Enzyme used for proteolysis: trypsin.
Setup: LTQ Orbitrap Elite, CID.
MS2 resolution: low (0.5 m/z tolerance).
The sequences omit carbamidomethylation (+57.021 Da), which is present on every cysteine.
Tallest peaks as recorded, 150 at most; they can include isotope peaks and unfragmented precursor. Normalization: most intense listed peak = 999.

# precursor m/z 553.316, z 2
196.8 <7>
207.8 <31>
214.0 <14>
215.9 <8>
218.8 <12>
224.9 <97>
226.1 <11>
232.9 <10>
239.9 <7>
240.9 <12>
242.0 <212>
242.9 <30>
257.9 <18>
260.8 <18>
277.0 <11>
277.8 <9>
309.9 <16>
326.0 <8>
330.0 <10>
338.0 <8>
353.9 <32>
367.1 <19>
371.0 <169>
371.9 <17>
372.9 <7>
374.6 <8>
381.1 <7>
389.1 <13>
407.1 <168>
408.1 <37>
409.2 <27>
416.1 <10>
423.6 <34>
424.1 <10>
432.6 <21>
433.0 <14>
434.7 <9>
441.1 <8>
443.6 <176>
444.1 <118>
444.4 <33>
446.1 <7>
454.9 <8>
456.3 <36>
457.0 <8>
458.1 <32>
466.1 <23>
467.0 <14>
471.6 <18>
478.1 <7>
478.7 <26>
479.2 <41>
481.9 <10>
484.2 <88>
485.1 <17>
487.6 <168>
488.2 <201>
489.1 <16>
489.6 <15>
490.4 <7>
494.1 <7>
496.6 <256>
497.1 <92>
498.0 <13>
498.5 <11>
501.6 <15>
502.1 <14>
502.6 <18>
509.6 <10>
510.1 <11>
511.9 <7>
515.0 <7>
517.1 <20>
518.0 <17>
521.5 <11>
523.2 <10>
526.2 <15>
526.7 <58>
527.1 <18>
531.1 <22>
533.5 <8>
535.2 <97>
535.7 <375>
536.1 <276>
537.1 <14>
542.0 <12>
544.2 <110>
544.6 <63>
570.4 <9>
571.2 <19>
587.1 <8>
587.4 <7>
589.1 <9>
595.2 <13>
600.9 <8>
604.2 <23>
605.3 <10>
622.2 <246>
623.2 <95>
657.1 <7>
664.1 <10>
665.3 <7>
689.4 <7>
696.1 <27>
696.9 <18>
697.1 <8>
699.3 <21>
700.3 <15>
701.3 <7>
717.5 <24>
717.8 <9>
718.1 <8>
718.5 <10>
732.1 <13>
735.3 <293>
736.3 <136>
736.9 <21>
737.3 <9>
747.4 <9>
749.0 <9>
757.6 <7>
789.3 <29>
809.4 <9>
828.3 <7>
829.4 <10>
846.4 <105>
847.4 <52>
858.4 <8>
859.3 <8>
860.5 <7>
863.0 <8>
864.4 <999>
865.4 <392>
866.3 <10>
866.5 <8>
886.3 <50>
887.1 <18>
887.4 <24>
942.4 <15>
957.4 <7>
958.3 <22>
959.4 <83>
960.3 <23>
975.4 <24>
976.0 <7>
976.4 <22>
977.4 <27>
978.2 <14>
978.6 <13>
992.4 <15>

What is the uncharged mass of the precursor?
1104.617 Da, calculated as (m/z − 1.00728) × 2.

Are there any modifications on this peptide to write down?
Negative.

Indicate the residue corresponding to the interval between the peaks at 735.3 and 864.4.
Delta = 129.1; match: glutamate (E) (residue mass 129.0).

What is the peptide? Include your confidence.
* LQEISKPYK	0.99

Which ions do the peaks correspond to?
b2-NH3 = 224.9 | b2 = 242.0 | b3 = 371.0 | b3 iso1 = 371.9 | y3 = 407.1 | y3 iso1 = 408.1 | y7 2+ = 432.6 | a4 = 456.3 | b4-H2O = 466.1 | b4 = 484.2 | b4 iso1 = 485.1 | y8 2+ = 496.6 | y4 = 535.2 | precursor-H2O 2+ = 544.2 | y5-H2O = 604.2 | y5-H2O iso1 = 605.3 | y5 = 622.2 | y5 iso1 = 623.2 | b6 = 699.3 | y6 = 735.3 | y6 iso1 = 736.3 | y7-H2O = 846.4 | y7 = 864.4 | y7 iso1 = 865.4 | b8 = 959.4 | b8 iso1 = 960.3 | y8-NH3 = 975.4